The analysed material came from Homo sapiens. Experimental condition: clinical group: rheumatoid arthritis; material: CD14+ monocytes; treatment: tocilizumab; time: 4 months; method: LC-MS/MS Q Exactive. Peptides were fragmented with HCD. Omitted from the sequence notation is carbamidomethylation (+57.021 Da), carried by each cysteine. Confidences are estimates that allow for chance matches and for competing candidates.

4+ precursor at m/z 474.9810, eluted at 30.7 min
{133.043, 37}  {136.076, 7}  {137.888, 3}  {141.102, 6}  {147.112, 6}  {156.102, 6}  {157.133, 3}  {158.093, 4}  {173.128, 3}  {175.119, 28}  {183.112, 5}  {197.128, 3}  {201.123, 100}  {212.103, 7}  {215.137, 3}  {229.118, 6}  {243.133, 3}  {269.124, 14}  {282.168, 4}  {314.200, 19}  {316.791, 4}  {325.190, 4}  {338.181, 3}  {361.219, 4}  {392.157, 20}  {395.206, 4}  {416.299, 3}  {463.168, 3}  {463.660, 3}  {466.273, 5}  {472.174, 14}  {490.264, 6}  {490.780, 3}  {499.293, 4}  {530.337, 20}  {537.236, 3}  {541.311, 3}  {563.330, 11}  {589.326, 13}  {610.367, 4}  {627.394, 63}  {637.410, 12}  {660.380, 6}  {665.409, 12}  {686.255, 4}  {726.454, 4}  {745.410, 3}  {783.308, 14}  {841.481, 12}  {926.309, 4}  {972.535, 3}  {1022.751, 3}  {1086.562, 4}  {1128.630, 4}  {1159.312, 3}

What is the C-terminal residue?
Arginine, R.

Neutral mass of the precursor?
Subtract 1.00728 from the m/z and multiply the result by 4: 1895.895 Da.

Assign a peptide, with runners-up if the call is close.
  DICPSTHNMDVPNIKR (confidence 0.99)

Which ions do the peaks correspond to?
imm C(cam) (133.043), y1-NH3+ (158.093), y1+ (175.119), int VP (197.128), a2+ (201.123), int PN (212.103), b2+ (229.118), y5++ (314.200), y3+ (416.299), y4+ (530.337), y5-NH3+ (610.367), y5+ (627.394), y6+ (726.454), y7+ (841.481), y8+ (972.535), y9+ (1086.562)

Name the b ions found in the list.
b2.

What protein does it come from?
Eukaryotic translation initiation factor 5A-1 (EIF5A, P63241), residues 71 to 86; number of other genes with the same peptide: 2.

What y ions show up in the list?
y1, y3, y4, y5, y6, y7, y8 and y9.